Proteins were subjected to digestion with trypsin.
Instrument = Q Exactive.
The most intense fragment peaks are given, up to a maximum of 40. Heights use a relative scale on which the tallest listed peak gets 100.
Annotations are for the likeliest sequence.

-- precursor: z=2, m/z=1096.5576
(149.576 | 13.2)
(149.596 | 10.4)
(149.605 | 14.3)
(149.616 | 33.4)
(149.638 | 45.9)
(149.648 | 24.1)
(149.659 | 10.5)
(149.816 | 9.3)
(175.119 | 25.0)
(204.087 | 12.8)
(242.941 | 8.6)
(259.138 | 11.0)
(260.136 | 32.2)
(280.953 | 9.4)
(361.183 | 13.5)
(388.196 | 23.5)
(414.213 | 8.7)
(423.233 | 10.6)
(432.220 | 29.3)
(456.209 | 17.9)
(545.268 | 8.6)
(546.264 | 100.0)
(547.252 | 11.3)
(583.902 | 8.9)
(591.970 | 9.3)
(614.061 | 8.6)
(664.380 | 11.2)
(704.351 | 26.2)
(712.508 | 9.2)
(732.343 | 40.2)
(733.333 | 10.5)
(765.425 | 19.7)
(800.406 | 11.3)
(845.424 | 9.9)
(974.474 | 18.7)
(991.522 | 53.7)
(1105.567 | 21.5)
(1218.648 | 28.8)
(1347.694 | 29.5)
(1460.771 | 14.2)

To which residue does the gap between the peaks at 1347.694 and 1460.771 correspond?
gap=113.077; residue=leucine or isoleucine (L/I); residue mass=113.084

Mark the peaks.
y1 at 175.12, y2-NH3 at 259.14, b1 at 260.14, b2 at 361.18, b3-H2O at 414.21, y3 at 423.23, b3 at 432.22, internal-PETGA at 456.21, b4 at 546.26, y6 at 664.38, a5 at 704.35, b5 at 732.34, y7 at 765.43, b6 at 845.42, b7 at 974.47, y9 at 991.52, y10 at 1105.57, y11 at 1218.65, y12 at 1347.69, y13 at 1460.77

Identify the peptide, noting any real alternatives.
[iTRAQ4plex]-DTANWLEINPETGAIFTR
Assignment confidence: confident